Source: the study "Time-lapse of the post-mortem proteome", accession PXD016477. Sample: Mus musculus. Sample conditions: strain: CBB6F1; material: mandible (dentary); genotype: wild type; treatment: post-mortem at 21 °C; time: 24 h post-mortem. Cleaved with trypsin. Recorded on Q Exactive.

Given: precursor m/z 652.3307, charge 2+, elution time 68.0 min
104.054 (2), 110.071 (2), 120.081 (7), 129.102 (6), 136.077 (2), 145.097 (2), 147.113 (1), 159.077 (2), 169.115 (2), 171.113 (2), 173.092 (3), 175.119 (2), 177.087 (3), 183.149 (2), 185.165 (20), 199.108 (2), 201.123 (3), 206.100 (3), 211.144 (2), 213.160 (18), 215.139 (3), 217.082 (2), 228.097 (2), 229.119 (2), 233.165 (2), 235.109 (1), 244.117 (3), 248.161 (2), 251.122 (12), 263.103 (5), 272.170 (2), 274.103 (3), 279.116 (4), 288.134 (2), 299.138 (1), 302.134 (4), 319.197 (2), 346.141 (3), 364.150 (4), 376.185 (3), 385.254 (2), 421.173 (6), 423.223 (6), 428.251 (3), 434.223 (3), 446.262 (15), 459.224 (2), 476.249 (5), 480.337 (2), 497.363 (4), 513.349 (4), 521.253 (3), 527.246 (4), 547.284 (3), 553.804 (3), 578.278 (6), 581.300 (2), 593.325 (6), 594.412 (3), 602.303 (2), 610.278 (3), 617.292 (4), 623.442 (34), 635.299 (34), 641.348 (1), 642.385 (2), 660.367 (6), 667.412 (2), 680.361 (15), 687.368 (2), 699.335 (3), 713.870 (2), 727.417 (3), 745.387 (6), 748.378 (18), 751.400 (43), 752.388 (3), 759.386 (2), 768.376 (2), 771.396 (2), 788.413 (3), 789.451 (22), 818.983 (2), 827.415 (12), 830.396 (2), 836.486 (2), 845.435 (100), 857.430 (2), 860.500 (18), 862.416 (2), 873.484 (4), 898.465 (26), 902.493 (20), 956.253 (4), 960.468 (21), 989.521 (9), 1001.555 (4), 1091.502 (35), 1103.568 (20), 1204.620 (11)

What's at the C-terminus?
K, lysine.

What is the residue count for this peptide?
The peptide is 13 residues long.

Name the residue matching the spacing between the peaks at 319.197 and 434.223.
The gap amounts to 115.026; the matching residue is aspartate (D) at residue mass 115.027.

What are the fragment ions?
y1 147.11
y3 319.20
y4 434.22
y5 521.25
y6 578.28
y7 635.30
y8 748.38
y9 845.44
y9++ 423.22
y10 960.47
y11 1091.50
b2 213.16
b4 459.22
y1-H2O 129.10
y2-NH3 201.12
y7-H2O 617.29
y9-H2O 827.42
a2 185.17
int(VMD) 346.14
int(PLGGSD) 527.25
immonium M 104.05

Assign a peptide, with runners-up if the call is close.
IVMDPLGGSDTAK
How sure: 0.99

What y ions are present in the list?
y1, y3, y4, y5, y6, y7, y8, y9, y10 and y11.

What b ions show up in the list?
b2 and b4.

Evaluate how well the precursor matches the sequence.
m/z calculated: 652.3318. Resulting error: -1.6 ppm.